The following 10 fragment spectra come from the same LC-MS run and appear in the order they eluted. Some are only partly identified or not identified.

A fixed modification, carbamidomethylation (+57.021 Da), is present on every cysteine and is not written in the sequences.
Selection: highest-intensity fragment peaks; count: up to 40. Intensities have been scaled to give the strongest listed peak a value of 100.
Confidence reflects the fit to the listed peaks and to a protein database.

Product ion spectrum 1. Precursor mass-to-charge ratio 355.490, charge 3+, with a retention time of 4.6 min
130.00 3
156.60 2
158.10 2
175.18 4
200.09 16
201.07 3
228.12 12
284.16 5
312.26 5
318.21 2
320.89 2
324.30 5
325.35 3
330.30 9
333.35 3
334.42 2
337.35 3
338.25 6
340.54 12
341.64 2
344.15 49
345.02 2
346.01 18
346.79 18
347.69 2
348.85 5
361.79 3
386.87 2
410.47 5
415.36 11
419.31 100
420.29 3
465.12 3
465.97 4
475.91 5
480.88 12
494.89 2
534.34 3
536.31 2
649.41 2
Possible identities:
1) NIDSYCHR, 0.99
Interpreted peaks: y_6++ at 419.31, a_2+ at 200.09, b_2+ at 228.12, y_7++ at 475.91, y_2+ at 312.26, y_1+ at 175.18, y_5++ at 361.79, y_1-NH3+ at 158.10

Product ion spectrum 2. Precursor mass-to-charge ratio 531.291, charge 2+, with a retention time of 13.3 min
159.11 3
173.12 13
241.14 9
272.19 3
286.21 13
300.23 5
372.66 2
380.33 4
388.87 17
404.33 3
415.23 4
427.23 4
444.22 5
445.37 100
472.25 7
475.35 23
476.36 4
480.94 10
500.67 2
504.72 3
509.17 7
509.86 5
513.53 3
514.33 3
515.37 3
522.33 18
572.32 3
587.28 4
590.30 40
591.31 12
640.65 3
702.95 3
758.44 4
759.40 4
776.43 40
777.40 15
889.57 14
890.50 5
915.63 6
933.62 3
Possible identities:
1) TALWDATRK, 0.99
Interpreted peaks: y_7++ at 445.37, y_5+ at 590.30, y_6+ at 776.43, y_4+ at 475.35, precursor-H2O++ at 522.33, y_6++ at 388.87, y_6+ isotope at 777.40, y_7+ at 889.57, b_3+ at 286.21, b_2+ at 173.12, y_5+ isotope at 591.31, y_8++ at 480.94, b_4+ at 472.25, b_8+ at 915.63, y_7+ isotope at 890.50, b_5+ at 587.28, y_4+ isotope at 476.36, y_6-H2O+ at 758.44, immonium W at 159.11, y_3+ at 404.33, y_5-H2O+ at 572.32

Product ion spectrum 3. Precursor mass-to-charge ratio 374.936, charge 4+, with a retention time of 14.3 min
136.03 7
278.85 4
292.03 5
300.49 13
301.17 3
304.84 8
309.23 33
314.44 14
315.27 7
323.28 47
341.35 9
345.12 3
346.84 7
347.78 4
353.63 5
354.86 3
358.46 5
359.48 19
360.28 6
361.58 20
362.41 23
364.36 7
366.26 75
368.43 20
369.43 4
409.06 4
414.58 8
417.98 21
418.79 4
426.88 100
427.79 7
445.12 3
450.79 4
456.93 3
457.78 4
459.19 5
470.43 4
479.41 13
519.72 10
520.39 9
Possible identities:
1) TRNSWEDFTGRK, 0.98
Interpreted peaks: y_7++ at 426.88, b_5++ at 323.28, y_6++ at 362.41, y_8++ at 519.72, y_5++ at 304.84, b_4+ at 459.19

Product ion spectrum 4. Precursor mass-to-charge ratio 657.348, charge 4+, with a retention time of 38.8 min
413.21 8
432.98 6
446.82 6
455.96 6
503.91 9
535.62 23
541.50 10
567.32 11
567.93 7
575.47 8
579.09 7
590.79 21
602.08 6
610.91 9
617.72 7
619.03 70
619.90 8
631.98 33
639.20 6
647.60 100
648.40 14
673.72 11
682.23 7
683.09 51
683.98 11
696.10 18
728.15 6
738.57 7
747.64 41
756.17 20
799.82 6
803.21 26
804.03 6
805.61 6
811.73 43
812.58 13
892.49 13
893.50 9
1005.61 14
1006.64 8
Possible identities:
1) VLDEHGQIIQEAGPSQPVVLHGFR, 0.90
Interpreted peaks: y_12++ at 647.60, y_11++ at 619.03, y_13++ at 683.09, y_15++ at 811.73, y_14++ at 747.64, b_11++ at 631.98, b_13++ at 696.10, b_9+ at 1005.61, b_8+ at 892.49, b_10++ at 567.32, y_15+++ at 541.50, b_8+ isotope at 893.50, b_9+ isotope at 1006.64, y_16+++ at 579.09, y_14-H2O++ at 738.57, b_8++ at 446.82, y_22+++ at 805.61

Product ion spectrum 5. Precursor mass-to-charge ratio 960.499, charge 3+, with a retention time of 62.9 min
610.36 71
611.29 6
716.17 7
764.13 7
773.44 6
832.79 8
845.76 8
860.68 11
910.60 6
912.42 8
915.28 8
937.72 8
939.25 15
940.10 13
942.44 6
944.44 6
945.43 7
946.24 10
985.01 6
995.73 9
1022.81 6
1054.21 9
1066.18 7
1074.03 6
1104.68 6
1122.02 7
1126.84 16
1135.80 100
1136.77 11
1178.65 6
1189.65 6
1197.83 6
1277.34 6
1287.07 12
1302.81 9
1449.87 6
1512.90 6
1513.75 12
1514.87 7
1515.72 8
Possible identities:
1) VYDREELQGVLFPAAGTM(+15.99)LYPPLQR, 0.60
2) another sequence or form, 0.40
Interpreted peaks: b_20++ at 1135.80, y_5+ at 610.36, b_20-H2O++ at 1126.84, b_19++ at 1054.21, b_11+ at 1302.81, b_10+ at 1189.65, b_12+ at 1449.87, y_5+ isotope at 611.29, y_6+ at 773.44

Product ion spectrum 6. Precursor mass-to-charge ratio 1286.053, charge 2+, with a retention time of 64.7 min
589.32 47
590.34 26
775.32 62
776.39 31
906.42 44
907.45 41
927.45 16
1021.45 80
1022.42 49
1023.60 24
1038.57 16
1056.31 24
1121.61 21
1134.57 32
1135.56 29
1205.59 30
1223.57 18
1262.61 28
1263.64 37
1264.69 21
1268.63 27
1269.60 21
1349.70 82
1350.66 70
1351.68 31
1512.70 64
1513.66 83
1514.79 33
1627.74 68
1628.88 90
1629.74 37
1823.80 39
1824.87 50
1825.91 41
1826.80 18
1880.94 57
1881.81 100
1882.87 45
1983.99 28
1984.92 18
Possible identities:
1) NSEMTQGPVDYSQLDMWGEMPR, 0.99
Interpreted peaks: y_11+ at 1349.70, y_8+ at 1021.45, y_11+ isotope at 1350.66, y_13+ at 1627.74, y_12+ at 1512.70, y_6+ at 775.32, y_16+ at 1880.94, y_15+ isotope at 1824.87, y_8+ isotope at 1022.42, y_5+ at 589.32, y_7+ at 906.42, y_15+ at 1823.80, y_9+ at 1134.57, y_6+ isotope at 776.39, y_9+ isotope at 1135.56, y_10+ at 1262.61, b_9-NH3+ at 927.45

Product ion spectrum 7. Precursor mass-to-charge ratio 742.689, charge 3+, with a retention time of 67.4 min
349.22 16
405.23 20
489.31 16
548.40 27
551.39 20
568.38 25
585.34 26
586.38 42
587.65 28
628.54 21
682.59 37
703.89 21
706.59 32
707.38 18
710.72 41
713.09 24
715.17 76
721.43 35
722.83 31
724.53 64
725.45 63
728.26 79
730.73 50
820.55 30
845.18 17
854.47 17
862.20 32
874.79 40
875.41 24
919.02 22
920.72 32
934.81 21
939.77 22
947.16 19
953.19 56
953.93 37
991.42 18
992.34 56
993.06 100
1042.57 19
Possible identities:
1) CLDSALTMAATGDVNPFLSSR, 0.60
2) another sequence or form, 0.40
Interpreted peaks: y_6+ at 706.59, y_7+ at 820.55, b_11++ at 568.38, b_18++ at 939.77, b_14++ at 703.89, y_3+ at 349.22

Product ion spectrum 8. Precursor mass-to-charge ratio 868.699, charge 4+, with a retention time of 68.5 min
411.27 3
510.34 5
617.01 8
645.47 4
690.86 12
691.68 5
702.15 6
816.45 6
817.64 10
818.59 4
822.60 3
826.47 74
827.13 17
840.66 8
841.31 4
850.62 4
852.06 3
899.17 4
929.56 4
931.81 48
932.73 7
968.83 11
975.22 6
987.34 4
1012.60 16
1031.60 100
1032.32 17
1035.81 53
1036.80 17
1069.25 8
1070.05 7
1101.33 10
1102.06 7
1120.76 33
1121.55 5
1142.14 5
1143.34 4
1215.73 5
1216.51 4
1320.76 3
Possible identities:
1) IGPIGLEPHQFNVPAELGFVEQYDNLQYKR, 0.90
Interpreted peaks: y_26+++ at 1031.60, y_17++ at 1035.81, y_23+++ at 931.81, y_25+++ at 1012.60, y_17+++ at 690.86, y_24-H2O+++ or y_24-NH3+++ at 968.83, y_28+++ at 1101.33, y_27+++ at 1069.25, b_13++ at 702.15, y_19++ at 1142.14, y_20++ at 1215.73, b_16++ at 850.62, y_6++ at 411.27

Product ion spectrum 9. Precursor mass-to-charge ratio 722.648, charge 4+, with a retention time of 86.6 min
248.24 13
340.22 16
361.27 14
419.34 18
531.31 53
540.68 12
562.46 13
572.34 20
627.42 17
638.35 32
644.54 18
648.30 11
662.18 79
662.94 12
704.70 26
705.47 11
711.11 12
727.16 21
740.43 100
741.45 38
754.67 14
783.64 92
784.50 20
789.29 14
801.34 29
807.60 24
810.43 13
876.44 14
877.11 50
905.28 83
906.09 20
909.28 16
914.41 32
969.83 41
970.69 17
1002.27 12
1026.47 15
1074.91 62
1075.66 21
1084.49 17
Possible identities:
1) ERVELLPLEGWIESLDVVTHPLTNK, 0.90
Interpreted peaks: b_6+ at 740.43, y_14++ at 783.64, y_16++ at 905.28, y_12++ or b_11++ at 662.18, y_19++ at 1074.91, y_17++ at 969.83, b_6+ isotope at 741.45, y_13++ at 727.16, y_5+ at 572.34, b_7++ at 419.34, b_5+ at 627.42, y_18++ at 1026.47, y_20+++ at 754.67, y_15++ at 876.44, y_7+ at 810.43, y_10++ at 562.46, b_9++ at 540.68

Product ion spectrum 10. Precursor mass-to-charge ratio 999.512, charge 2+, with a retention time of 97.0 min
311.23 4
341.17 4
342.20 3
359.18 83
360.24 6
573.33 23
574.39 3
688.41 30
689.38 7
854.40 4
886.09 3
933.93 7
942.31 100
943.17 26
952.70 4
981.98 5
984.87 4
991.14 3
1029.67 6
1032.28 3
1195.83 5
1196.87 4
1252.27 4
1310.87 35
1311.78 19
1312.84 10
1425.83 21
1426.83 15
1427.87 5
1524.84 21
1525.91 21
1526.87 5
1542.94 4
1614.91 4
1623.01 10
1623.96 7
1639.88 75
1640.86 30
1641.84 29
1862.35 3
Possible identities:
1) DLREVVQELLDDVDPSR, 0.90
Interpreted peaks: y_16++ at 942.31, y_3+ at 359.18, b_14+ at 1639.88, b_11+ at 1310.87, b_14+ isotope at 1640.86, y_6+ at 688.41, y_5+ at 573.33, b_12+ at 1425.83, b_13+ isotope at 1525.91, b_13+ at 1524.84, b_11+ isotope at 1311.78, b_12+ isotope at 1426.83, b_14-NH3+ at 1623.01, y_6+ isotope at 689.38, b_14-NH3+ isotope at 1623.96, y_9+ at 1029.67, y_3+ isotope at 360.24, b_10+ at 1195.83, y_3-H2O+ at 341.17, b_10+ isotope at 1196.87, b_8-NH3+ at 952.70, y_5+ isotope at 574.39

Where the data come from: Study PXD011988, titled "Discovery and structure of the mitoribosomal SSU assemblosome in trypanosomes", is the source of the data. Species sampled: Trypanosoma brucei brucei TREU927. Affinity-purified small subunit assembly intermediate of the Trypanosoma brucei mitochondrial ribosome was analysed by LC-MS/MS to inventory mitoribosomal proteins and maturation factors. The inventory supported a cryo-EM structure. No comparison groups are designed. Experimental condition: strain: TREU927; material: affinity-purified mitoribosomal small subunit assembly intermediate. Proteins were digested with trypsin. The measurements were made on LTQ Orbitrap Elite. MS2 resolution: low (0.5 m/z tolerance).